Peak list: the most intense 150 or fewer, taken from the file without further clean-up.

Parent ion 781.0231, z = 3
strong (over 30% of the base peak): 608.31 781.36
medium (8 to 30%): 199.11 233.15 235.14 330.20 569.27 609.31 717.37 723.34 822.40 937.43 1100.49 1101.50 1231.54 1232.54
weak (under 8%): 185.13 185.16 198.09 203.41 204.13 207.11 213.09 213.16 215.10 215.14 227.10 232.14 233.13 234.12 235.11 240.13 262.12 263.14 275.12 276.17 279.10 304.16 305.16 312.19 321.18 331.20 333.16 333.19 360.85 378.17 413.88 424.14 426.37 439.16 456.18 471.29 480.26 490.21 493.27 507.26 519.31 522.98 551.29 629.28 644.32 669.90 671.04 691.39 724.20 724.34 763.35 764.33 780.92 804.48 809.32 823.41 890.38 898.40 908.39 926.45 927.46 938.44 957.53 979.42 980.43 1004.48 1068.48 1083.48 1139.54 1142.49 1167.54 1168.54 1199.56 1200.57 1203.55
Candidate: NFAAGM(ox)SGGVAYVYDVDGAFTGR (almost certain)
Modified residues: oxidation on M6 | Molecular formula: C103H149N27O34S | Monoisotopic mass: 2340.0481 Da | Intensity explained: 37% | Cleavages seen: 15 of 22 | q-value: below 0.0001 | Organism: Chlorobaculum tepidum | Measured neutral mass: 2340.047 Da | Order not shown by the fragments: N1-F2, A4-G9, G22-R23
Assigned peaks: y2 = 232.14, a2 = 234.12, b2 = 262.12, b3 = 333.16, y3 = 333.19, VYD internal = 378.17, y4 = 480.26, y5 = 551.29, y6 = 608.31, y6 iso1 = 609.31, y7 = 723.34, y7 iso1 = 724.34, b9 = 809.32, y8 = 822.40, y8 iso1 = 823.41, b10-H2O = 890.38, b10 = 908.39, y9 = 937.43, y9 iso1 = 938.44, b11 = 979.42, b11 iso1 = 980.43, y10-NH3 = 1083.48, y10 = 1100.49, y10 iso1 = 1101.50, b12 = 1142.49, y11 = 1199.56, y11 iso1 = 1200.57
Probably mixed in: KPGFFNM(ox)TEYPTL (2+, m/z 780.87): y2 = 233.15, y3 = 330.20, y4 = 493.27, b9 = 1068.48, b10 = 1231.54

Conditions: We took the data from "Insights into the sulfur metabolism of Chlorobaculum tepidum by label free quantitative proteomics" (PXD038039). The sample was taken from Chlorobaculum tepidum TLS. Sample details: material: whole cell lysate; time: 20 hours post incubation. Proteins were subjected to digestion with trypsin. The spectra were recorded with HCD fragmentation.